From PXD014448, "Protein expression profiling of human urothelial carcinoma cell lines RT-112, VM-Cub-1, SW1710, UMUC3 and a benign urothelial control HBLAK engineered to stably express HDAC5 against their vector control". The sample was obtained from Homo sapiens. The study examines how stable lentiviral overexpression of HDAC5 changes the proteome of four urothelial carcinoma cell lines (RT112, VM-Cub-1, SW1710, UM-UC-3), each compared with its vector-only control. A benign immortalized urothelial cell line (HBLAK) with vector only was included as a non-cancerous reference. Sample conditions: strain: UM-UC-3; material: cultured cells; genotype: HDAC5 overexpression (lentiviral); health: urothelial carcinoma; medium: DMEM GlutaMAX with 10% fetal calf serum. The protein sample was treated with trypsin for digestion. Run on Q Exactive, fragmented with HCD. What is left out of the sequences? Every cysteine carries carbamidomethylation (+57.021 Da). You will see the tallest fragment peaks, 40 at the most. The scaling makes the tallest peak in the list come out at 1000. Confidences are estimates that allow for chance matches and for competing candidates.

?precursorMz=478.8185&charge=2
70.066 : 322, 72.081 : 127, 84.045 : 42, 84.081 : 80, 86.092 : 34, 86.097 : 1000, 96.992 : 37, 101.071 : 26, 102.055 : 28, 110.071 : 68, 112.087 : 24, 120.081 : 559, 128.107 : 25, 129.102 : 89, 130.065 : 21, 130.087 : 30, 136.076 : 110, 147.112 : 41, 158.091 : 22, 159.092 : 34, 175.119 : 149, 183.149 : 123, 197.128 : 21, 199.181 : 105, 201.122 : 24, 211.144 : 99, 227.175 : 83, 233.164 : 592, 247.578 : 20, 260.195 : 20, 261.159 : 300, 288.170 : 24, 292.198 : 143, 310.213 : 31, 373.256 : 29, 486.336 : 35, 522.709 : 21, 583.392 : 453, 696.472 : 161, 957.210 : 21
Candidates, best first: {"FLLPIVVR": 0.99}
Modifications: none; Molecular formula: C48H81N11O9; Theoretical neutral mass: 955.6219 Da; Precursor error: +0.6 ppm; Intensity explained: 84%; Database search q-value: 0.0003; Protein: Serine/threonine-protein phosphatase 4 regulatory subunit 1 (PPP4R1, Q8TF05); Protein's organism: Homo sapiens; Observed mass: 955.622 Da
Fragment matches: 175.119 = y1, 373.256 = y3, 486.336 = y4, 583.392 = y5, 292.198 = y5++, 696.472 = y6, 261.159 = b2, 158.091 = y1-NH3, 233.164 = a2, 183.149 = LP-CO internal, 199.181 = LL-CO internal, 211.144 = LP internal, 227.175 = LL internal, 310.213 = PIV internal, 70.066 = immonium P, 72.081 = immonium V, 86.097 = immonium L/I, 112.087 = immonium R-NH3, 120.081 = immonium F